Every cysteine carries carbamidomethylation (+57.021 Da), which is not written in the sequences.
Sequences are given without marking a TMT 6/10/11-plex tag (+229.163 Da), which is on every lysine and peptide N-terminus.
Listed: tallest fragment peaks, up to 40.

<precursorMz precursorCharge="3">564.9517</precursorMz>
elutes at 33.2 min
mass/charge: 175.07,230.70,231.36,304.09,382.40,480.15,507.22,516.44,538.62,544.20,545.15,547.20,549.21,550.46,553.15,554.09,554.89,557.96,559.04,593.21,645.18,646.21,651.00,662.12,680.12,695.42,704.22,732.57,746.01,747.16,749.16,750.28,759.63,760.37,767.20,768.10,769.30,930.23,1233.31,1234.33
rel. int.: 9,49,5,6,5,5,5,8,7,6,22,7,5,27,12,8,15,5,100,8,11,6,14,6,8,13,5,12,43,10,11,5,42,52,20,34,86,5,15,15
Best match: YSLSSYTSDRER
Estimated confidence: very high, 99%
Molecular formula: C69[13C]4H114N19[15N]O26 | Calculated monoisotopic mass: 1691.8318 Da | Matched intensity: 51% | Bonds covered: 10 of 11 | Source protein: Protocadherin alpha C2 (Pcdhac2, Q91Y09) | Position in protein: 293-304 | Order taken from the database: S8-D9
Annotation: 559.04 prec-H2O+++ | 230.70 y3++ | 759.63 b11++ | 550.46 y9++ or b8-H2O++ | 767.20 b5 | 1233.31 b9 | 651.00 y11++ | 695.42 b10++ | 645.18 y5-NH3 | 749.16 b5-H2O | 175.07 y1 | 680.12 b4 | 593.21 b3 | 516.44 b7++ | 646.21 y5-NH3 isotope | 304.09 y2 | 750.28 b5-H2O isotope | 382.40 y6++ | 557.96 y4-NH3 | 930.23 b6 | 480.15 b2

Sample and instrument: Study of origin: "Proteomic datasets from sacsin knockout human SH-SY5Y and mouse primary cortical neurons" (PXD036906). The sample was prepared from Mus musculus. The proteins underwent trypsin digestion. Ion dissociation was performed by CID. Fragments were measured at unit resolution, so match them within 0.5 m/z.